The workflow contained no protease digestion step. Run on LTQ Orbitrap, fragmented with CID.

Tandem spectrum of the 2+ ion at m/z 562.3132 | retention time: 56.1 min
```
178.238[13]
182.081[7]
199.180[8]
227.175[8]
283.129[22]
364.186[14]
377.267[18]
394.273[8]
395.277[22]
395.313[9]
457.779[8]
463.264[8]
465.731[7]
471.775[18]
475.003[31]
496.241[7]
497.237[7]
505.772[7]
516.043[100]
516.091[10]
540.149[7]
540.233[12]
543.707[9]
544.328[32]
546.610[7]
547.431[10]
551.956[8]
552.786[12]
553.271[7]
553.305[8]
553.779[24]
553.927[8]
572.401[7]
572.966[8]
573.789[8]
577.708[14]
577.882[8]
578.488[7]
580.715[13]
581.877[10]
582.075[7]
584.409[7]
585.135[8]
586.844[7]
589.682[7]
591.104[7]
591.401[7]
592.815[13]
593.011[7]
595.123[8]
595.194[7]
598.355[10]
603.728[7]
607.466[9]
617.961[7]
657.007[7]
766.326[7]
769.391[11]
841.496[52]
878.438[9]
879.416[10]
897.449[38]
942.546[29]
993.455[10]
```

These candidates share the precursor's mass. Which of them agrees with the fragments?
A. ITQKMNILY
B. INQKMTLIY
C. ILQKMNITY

The answer is C. Tally of matched b and y ions: 4 for A, 4 for B and 9 for C.

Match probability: 99%
Peak assignments:
182.081: y1
199.180: a2
227.175: b2
283.129: y2
463.264: b8-NH3++
471.775: b8++
505.772: y8++
553.305: parent-H2O++
769.391: y6
841.496: b7
897.449: y7
942.546: b8